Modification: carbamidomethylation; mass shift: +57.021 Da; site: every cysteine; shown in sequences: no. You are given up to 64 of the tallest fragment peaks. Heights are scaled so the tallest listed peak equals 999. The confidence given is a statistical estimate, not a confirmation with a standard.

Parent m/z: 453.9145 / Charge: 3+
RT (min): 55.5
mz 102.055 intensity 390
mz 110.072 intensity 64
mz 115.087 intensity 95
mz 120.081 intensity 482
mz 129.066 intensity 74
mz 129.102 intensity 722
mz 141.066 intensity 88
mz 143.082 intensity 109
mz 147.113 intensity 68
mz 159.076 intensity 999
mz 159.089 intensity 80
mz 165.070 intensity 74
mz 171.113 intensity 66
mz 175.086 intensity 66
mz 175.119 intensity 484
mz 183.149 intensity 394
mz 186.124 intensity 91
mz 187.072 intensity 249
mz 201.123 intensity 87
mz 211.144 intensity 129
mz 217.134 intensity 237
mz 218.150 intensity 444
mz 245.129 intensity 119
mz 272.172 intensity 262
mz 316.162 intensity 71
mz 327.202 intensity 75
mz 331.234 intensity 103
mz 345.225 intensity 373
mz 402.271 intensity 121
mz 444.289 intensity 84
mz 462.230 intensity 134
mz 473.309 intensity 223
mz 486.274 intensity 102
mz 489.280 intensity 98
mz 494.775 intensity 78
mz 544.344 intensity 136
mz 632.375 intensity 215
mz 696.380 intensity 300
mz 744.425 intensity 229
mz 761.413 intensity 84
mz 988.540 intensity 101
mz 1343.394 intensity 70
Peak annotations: y1 +K = 147.113, y2 +A = 218.150, y3 +I = 331.234, y4 +A = 402.271, y5 +A = 473.309, y6 +A = 544.344, y8 +AE = 744.425, y10 +PF = 988.540, y10++ = 494.775, b2 +DA = 187.072, y1-H2O = 129.102, y2-NH3 = 201.123, a2 = 159.076, internal AAAI = 327.202, immonium E = 102.055, immonium F = 120.081
Likeliest peptide: DAGKPFAEAAAIAK
Confidence: very strong
Molecular formula: C61H98N16O19
Calculated monoisotopic mass: 1358.7194 Da
Cleavages seen: 9 of 13

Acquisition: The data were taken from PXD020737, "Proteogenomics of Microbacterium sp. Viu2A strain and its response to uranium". Taxon: Microbacterium sp. Sample conditions: strain: Viu2A. The proteins had been digested by trypsin. Spectra were acquired on Q Exactive HF.